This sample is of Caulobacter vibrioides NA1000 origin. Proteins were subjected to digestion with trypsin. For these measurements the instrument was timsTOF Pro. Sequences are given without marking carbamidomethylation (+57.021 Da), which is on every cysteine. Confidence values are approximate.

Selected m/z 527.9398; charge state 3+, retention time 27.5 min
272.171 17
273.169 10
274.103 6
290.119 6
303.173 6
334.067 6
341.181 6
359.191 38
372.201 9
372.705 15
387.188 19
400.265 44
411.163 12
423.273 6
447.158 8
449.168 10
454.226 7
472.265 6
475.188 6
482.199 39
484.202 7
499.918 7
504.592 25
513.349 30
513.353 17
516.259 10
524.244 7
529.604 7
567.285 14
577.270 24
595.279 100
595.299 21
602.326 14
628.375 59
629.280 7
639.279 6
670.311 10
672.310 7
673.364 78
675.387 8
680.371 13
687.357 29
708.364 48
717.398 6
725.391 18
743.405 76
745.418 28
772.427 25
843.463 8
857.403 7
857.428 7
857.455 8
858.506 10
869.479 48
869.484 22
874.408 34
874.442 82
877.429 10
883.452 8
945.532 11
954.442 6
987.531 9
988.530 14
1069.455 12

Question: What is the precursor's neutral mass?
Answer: 1580.798 Da = 3 × (m/z − 1.00728).

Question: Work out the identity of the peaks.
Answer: 272.17 y2 +PR, 400.27 y3 +K, 513.35 y4 +I, 628.38 y5 +D, 743.41 y6 +D, 372.20 y6++, 874.44 y7 +M, 987.53 y8 +I, 687.36 y12++, 482.20 b5, 595.28 b6 +I, 708.36 b7 +I, 954.44 b9 +MD, 1069.46 b10 +D, 725.39 y6-H2O, 857.43 y7-NH3, 577.27 b6-H2O, 567.29 a6, 680.37 a7, 274.10 int. GTD, 387.19 int. GTDI, 411.16 int. HGTD, 475.19 int. IMDD

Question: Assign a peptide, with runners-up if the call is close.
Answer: AHGTDIIMDDIKPR (0.99)